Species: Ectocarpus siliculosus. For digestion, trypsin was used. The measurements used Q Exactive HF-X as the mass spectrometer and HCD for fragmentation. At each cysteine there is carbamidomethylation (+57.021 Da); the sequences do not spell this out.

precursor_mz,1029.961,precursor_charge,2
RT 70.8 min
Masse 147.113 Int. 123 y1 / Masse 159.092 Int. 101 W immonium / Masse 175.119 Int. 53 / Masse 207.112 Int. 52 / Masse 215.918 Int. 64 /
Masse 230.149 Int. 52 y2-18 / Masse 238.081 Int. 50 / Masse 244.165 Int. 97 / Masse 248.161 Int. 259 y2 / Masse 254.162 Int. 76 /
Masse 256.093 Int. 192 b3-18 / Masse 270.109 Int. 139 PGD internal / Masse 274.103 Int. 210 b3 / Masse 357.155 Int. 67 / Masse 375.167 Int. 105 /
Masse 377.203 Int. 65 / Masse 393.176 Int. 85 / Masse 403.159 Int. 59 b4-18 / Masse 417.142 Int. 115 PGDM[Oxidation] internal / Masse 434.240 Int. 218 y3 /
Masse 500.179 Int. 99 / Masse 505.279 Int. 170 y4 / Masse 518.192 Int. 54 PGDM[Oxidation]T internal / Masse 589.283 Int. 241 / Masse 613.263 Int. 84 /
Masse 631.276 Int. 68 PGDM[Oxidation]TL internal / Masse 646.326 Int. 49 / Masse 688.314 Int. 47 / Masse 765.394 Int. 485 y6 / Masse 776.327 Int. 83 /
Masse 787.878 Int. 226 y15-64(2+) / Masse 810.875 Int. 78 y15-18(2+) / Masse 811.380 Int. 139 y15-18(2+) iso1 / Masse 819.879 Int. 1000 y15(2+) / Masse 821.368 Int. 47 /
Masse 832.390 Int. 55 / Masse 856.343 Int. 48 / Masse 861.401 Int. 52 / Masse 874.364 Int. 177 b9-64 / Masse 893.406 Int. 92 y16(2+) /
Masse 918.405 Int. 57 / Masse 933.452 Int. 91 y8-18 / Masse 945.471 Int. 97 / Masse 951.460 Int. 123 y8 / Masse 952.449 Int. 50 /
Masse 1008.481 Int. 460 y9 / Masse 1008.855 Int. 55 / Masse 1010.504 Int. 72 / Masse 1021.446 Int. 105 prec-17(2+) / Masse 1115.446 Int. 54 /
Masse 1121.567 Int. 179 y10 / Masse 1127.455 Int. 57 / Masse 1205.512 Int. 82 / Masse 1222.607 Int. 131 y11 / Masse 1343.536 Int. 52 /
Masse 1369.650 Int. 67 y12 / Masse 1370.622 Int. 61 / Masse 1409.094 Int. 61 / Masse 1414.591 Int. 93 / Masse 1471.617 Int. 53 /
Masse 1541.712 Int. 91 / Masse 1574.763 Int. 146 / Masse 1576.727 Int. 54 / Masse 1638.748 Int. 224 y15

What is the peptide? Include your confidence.
EGSFPGDM[Oxidation]TLGGEPYAWTK
P(correct): 0.99

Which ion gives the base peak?
Peak at m/z 819.879, assigned y15(2+): the last 15 residues (PGDMTLGGEPYAWTK), charge 2+.